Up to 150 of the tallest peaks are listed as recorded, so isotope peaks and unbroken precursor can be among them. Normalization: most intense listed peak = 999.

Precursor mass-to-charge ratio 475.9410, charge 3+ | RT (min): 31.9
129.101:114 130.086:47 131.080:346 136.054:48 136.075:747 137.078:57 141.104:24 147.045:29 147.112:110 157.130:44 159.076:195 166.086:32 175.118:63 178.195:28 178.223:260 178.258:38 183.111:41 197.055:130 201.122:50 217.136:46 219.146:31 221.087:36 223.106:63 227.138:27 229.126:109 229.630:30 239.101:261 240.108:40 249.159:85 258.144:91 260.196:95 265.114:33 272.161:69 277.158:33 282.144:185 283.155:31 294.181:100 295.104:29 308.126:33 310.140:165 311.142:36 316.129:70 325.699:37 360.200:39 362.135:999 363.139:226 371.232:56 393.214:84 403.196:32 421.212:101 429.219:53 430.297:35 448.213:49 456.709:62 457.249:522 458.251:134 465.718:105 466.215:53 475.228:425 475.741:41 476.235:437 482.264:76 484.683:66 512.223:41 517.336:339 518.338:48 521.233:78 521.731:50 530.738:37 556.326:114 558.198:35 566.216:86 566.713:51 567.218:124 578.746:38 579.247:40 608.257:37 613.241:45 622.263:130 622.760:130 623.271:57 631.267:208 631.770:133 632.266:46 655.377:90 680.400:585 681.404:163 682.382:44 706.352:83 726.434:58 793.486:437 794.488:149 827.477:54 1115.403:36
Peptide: EVVTAVTAVVPANR, 90%
PTMs: none
Calculated mass: 1424.7987 Da
Mass error: +1.7 ppm
Matched intensity: 12%
Backbone bonds with an ion: 7 of 13
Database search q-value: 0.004
Neutral mass: 1424.801 Da
Stretches of unproven order: E1-V6, A12-N13
Fragment annotation: 175.118 [y1]; 201.122 [a2]; 229.126 [y4^2]; 229.630 [y4^2 M+1]; 360.200 [y3]; 457.249 [y4]; 458.251 [y4 M+1]; 482.264 [b5-H2O]; 556.326 [y5]; 655.377 [y6]; 682.382 [b7-H2O]; 726.434 [y7]; 827.477 [y8]

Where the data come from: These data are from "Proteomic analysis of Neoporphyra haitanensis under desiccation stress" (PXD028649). Sample source (organism): Pyropia haitanensis. Sample details: material: thalli; treatment: desiccation to 5% relative water content. Peptides were generated by digestion with trypsin. Which instrument and fragmentation? Orbitrap Fusion Lumos and HCD.